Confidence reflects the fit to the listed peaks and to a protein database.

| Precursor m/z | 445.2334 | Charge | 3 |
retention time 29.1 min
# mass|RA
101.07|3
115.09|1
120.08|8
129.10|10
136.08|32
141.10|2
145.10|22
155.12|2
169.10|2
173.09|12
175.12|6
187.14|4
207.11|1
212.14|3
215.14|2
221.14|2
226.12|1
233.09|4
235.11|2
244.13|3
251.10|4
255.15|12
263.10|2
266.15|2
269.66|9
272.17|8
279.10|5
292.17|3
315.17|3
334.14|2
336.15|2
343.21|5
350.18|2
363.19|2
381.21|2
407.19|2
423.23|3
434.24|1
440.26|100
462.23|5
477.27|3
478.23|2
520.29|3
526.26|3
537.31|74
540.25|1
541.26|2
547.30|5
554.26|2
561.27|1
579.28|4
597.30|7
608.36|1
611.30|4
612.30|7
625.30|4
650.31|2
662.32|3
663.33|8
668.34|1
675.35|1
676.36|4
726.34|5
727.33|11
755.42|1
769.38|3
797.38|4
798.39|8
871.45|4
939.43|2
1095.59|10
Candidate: TAYKDFAPPAPR (very strong)
Modifications: none; Theoretical neutral mass: 1332.6826 Da; Explained intensity: 68%; Source protein: TauD/TfdA-like domain-containing protein (SMACR_02737, A0A8S9A6P8); Position in protein: 347-358; Taxon: Sordaria macrospora; Order not fixed by the main ion series: T1-A2, K4-D5
Fragment ions: 175.12 is y1; 272.17 is y2; 343.21 is y3; 440.26 is y4; 537.31 is y5; 608.36 is y6; 755.42 is y7; 173.09 is b2; 336.15 is b3; 579.28 is b5; 797.38 is b7; 255.15 is y2-17; 423.23 is y4-17; 520.29 is y5-17; 561.27 is b5-18; 145.10 is a2; 769.38 is a7; 141.10 is internal AP-28; 169.10 is internal AP; 207.11 is internal AY-28; 235.11 is internal AY; 244.13 is internal KD; 263.10 is internal DF; 266.15 is internal APP; 292.17 is internal YK; 334.14 is internal DFA; 407.19 is internal YKD; 462.23 is internal KDFA; 478.23 is internal AYKD; 554.26 is internal YKDF; 120.08 is F immonium; 136.08 is Y immonium

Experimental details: The biological material was derived from Sordaria macrospora. Recorded for this sample: strain: R19027 (wild type); genotype: wild type; genome: PRJNA391581; material: mycelium; time: 7 days; medium: BMM liquid medium; method: trypsin digestion, pH 8. Digestion enzyme: trypsin.